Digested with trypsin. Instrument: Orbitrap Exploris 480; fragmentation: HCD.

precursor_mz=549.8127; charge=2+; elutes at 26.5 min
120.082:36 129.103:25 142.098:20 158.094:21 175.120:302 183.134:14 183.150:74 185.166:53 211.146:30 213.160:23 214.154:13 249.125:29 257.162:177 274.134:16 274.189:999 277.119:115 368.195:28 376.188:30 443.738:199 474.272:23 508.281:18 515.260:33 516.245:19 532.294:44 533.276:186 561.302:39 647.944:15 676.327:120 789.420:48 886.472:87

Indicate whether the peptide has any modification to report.
None to report.

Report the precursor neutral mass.
First m/z − 1.00728, then × 2: 1097.611 Da.

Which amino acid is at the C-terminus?
The residue is arginine (R).

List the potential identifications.
VLPLDSALDR [99%]

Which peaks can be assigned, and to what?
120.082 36 none
129.103 25 none
142.098 20 none
158.094 21 y1-NH3
175.120 302 y1
183.134 14 none
183.150 74 none
185.166 53 a2
211.146 30 none
213.160 23 b2
214.154 13 none
249.125 29 none
257.162 177 none
274.134 16 none
274.189 999 none
277.119 115 none
368.195 28 none
376.188 30 none
443.738 199 y8^2
474.272 23 y4
508.281 18 none
515.260 33 none
516.245 19 none
532.294 44 none
533.276 186 none
561.302 39 y5
647.944 15 none
676.327 120 y6
789.420 48 y7
886.472 87 y8

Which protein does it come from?
GNAT family N-acetyltransferase (C3Y92_01270, A0A4P6HFK7, Solidesulfovibrio carbinolicus), residues 4 to 13.

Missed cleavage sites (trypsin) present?
No, none.